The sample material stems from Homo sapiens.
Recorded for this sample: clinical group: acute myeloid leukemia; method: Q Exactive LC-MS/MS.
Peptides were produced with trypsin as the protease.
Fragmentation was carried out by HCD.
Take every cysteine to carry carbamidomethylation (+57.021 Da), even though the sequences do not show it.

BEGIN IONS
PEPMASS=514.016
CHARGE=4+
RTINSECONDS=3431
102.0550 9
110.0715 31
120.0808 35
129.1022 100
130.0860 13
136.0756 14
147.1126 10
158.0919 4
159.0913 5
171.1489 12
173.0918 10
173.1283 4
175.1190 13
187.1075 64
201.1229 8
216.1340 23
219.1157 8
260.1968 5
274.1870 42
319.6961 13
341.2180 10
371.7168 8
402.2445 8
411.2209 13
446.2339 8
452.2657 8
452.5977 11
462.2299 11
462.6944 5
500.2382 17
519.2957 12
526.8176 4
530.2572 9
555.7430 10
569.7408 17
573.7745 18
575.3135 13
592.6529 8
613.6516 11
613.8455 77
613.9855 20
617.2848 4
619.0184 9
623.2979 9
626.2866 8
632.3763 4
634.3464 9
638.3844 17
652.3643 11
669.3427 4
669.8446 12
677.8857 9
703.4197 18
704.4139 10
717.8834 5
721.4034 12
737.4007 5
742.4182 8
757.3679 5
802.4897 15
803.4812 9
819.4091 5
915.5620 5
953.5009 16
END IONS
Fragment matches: 147.1126 -> y1 +K | 260.1968 -> y2 +L | 519.2957 -> y4 +CV | 632.3763 -> y5 +L | 703.4197 -> y6 +A | 802.4897 -> y7 +V | 915.5620 -> y8 +I | 526.8176 -> y9(2+) +H | 652.3643 -> y12(2+) +GGH | 717.8834 -> y13(2+) +M | 613.6516 -> y16(3+) +M(ox)KE | 569.7408 -> b10(2+) | 626.2866 -> b11(2+) +I | 129.1022 -> y1-H2O | 130.0860 -> y1-NH3 | 617.2848 -> b11-H2O(2+) | 187.1075 -> a2 | 102.0550 -> imm(E) | 110.0715 -> imm(H) | 613.9855 -> y16(3+) M+1
Ranked matches:
* DVM(ox)KEMGGHHIVALCVLK - favoured, 80%
* DVMKEM(ox)GGHHIVALCVLK - outside chance, 20%
The peaks do not settle the modification site.